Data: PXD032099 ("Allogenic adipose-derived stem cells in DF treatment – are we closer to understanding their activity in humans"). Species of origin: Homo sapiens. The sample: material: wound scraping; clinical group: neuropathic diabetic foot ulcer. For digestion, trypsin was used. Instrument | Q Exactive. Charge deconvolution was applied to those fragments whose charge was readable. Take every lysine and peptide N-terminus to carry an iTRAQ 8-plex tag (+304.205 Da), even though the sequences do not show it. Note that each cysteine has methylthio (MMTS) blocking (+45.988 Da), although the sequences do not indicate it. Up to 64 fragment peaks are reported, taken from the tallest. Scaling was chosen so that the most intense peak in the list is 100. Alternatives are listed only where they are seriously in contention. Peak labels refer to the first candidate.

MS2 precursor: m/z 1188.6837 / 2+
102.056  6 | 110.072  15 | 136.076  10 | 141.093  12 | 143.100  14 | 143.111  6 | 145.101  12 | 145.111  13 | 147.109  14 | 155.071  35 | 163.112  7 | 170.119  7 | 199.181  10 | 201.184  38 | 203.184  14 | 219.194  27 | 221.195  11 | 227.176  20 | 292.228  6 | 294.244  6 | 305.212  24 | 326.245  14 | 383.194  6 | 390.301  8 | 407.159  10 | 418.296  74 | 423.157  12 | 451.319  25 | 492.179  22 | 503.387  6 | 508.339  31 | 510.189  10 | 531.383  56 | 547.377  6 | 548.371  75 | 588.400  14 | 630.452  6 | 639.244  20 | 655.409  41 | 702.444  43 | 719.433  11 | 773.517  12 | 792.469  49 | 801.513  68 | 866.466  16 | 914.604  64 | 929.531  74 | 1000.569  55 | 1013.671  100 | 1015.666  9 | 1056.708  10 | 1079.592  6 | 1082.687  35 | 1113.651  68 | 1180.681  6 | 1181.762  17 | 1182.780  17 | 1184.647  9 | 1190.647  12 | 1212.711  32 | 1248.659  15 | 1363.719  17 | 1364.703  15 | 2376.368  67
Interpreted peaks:
ion	m/z
y1	451.32
y2	508.34
y3	655.41
y4	792.47
y5	929.53
y6	1000.57
y7	1113.65
y8	1212.71
b1	418.30
b2	531.38
b3	588.40
b4	702.44
b5	801.51
b6	914.60
b7	1013.67
a1	390.30
a2	503.39
a5	773.52
immonium H	110.07
whole tag	305.21
Peptide: LLGNVLVCVLAHHFGK selected as M+2
How sure: firm
Other possibilities: n/a
Cleavages seen: 15 of 15; From protein: Hemoglobin subunit beta (HBB, P68871); Residues: 106-121; Observed mass: 2375.353 Da (M+2 peak); Residues the ladder does not order: none